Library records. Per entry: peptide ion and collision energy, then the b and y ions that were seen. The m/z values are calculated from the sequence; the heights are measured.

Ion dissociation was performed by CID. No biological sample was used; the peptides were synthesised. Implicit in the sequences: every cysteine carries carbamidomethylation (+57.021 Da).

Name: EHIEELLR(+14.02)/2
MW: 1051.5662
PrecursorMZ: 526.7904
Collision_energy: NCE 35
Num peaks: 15
189.135 14 y1
267.109 28 b2
302.219 10 y2
376.185 5 b6++
380.193 27 b3
415.303 18 y3
432.727 2 b7++
462.269 17 y7++
509.235 32 b4
544.345 28 y4
638.278 4 b5
673.388 81 y5
751.362 5 b6
786.472 100 y6
864.446 6 b7

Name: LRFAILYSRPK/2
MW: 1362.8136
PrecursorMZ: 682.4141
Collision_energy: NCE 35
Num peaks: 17
244.166 12 y2
270.192 19 b2
400.267 6 y3
488.298 6 b4
560.835 100 b9++
601.382 19 b5
609.361 25 b10++
625.872 12 y10++
650.362 69 y5
714.466 19 b6
763.446 25 y6
876.530 12 y7
877.529 25 b7
947.567 12 y8
964.561 12 b8
1094.636 44 y9
1120.663 6 b9

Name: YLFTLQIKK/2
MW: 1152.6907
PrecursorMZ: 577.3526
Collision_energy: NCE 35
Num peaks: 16
275.208 3 y2
277.155 22 b2
388.292 3 y3
424.223 3 b3
439.279 40 y7++
495.821 14 y8++
516.350 8 y4
525.271 3 b4
629.434 14 y5
638.355 2 b5
730.482 37 y6
766.413 3 b6
877.551 100 y7
879.497 8 b7
990.635 4 y8
1007.592 3 b8

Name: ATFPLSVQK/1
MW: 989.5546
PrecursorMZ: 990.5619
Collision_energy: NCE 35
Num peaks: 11
374.240 6 y3
417.213 1 b4
461.272 19 y4
530.297 3 b5
574.356 2 y5
617.329 5 b6
671.409 100 y6
716.398 8 b7
818.477 25 y7
844.456 9 b8
919.525 1 y8

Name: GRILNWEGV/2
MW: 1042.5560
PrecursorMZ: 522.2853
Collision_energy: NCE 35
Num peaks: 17
175.108 27 y2
214.130 3 b2
304.150 9 y3
327.214 3 b3
370.714 2 b6++
435.235 28 b7++
440.298 40 b4
463.746 27 b8++
490.230 33 y4
493.775 2 y8++
554.341 43 b5
604.273 26 y5
717.357 3 y6
740.420 32 b6
830.441 5 y7
869.463 100 b7
926.484 18 b8

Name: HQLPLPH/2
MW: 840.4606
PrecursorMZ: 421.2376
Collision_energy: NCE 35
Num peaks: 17
156.077 22 y1
232.137 4 y4++
238.634 1 b4++
253.130 56 y2
266.125 27 b2
288.679 6 y5++
295.176 1 b5++
343.703 100 b6++
352.708 8 y6++
366.214 8 y3
379.209 28 b3
463.266 22 y4
476.262 5 b4
576.350 46 y5
589.346 70 b5
686.398 29 b6
704.409 27 y6

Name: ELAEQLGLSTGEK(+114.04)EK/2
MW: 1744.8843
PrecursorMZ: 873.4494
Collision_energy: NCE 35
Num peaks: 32
276.155 2 y2
314.171 5 b3
443.214 10 b4
446.722 3 y7++
503.264 5 y8++
518.293 20 y3
571.272 14 b5
588.317 5 y10++
647.336 12 y4
652.346 8 y11++
684.356 29 b6
704.357 40 y5
716.868 11 y12++
735.875 4 b13++
741.378 21 b7
752.386 32 y13++
800.397 12 b14++
805.405 37 y6
854.462 31 b8
892.437 99 y7
941.494 8 b9
1005.521 26 y8
1042.542 3 b10
1062.543 100 y9
1099.563 3 b11
1175.627 34 y10
1228.606 8 b12
1303.685 13 y11
1432.728 2 y12
1470.743 5 b13
1503.765 2 y13
1599.786 5 b14

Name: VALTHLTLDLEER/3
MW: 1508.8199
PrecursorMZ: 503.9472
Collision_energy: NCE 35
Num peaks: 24
171.113 5 b2
273.648 2 y4++
304.162 4 y2
331.161 1 y5++
368.721 2 b7++
387.703 4 y6++
425.263 3 b8++
433.204 10 y3
482.777 10 b9++
494.769 3 y8++
522.303 1 b5
539.319 3 b10++
546.288 7 y4
563.299 3 y9++
603.840 2 b11++
613.822 9 y10++
661.315 23 y5
670.364 100 y11++
705.883 28 y12++
736.435 4 b7
774.399 4 y6
849.519 2 b8
875.447 2 y7
964.546 2 b9

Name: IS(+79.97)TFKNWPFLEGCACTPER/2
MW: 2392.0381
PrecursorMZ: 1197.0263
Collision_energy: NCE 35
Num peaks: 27
401.214 10 y3
502.262 9 y4
601.276 2 b9++
657.818 2 b10++
662.293 6 y5
733.330 8 y6
811.858 5 y13++
893.360 5 y7
932.927 23 y15++
950.382 71 y8
957.423 5 b7
1006.461 11 y16++
1056.985 52 y17++
1079.424 24 y9
1109.970 3 b18++
1140.484 84 y18++
1314.628 3 b10
1339.577 7 y11
1436.630 100 y12
1443.671 4 b11
1500.692 1 b12
1622.709 34 y13
1660.723 2 b13
1731.760 2 b14
1736.752 23 y14
1891.791 2 b15
1992.838 2 b16

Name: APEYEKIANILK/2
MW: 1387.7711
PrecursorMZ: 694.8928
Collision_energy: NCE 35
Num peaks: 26
260.197 11 y2
298.140 9 b3
373.281 5 y3
400.274 1 y7++
461.203 7 b4
464.795 2 y8++
487.324 17 y4
508.756 3 b9++
546.327 23 y9++
558.361 35 y5
565.298 10 b10++
590.246 23 b5
610.848 38 y10++
621.840 6 b11++
659.374 100 y11++
671.445 37 y6
718.341 10 b6
799.540 41 y7
831.425 16 b7
902.462 13 b8
928.583 31 y8
1016.505 10 b9
1091.646 36 y9
1129.589 25 b10
1220.688 16 y10
1242.673 21 b11